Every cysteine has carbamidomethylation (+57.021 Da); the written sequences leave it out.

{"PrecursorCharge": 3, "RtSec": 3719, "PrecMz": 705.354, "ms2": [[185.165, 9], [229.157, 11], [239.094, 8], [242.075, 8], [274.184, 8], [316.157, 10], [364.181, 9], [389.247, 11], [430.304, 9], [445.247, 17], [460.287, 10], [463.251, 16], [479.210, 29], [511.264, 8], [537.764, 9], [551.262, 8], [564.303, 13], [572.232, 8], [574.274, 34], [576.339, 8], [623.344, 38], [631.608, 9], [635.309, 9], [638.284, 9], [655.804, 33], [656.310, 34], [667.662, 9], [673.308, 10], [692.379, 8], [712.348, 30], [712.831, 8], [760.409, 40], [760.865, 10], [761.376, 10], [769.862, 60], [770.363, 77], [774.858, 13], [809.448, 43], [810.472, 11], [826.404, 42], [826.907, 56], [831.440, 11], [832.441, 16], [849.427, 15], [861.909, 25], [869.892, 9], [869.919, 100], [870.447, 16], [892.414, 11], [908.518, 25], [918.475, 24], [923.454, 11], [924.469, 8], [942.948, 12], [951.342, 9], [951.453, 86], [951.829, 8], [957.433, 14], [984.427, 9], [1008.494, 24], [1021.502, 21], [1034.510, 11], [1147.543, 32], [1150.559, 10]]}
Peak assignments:
- y3, 389.247
- y4, 460.287
- y5, 623.344
- y6, 760.409
- y7, 831.440
- y8, 918.475
- y10, 1147.543
- y10^2, 574.274
- y11^2, 655.804
- y12^2, 712.348
- y13^2, 769.862
- y14^2, 826.404
- y15^2, 869.919
- y16^2, 951.453
- b4, 463.251
- b5, 576.339
- y13-18^2, 760.865
- y16-17^2, 942.948
- b4-18, 445.247
- a2, 185.165
- internal-YSLD, 479.210
- y11^2 iso1, 656.310
- y13^2 iso1, 770.363
- y14^2 iso1, 826.907
Putative IDs: {"VLYSLDLYNDSAHYALTR": 0.99}
Modified residues: none | Calculated mass: 2113.0480 Da | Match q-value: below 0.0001 | Source protein: Cytoplasmic FMR1-interacting protein 1 (CYFIP1, Q7L576) | Protein's organism: Homo sapiens | Observed mass: 2113.040 Da | Termini: one end was not made by the enzyme | Residues whose order the peaks leave open: V1-L2, N9-D10, L16-R18

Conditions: Sample source (organism): Homo sapiens. Sample details: material: esophagogastric junction tissue. Proteins were cut into peptides with trypsin. Data acquired on autoflex.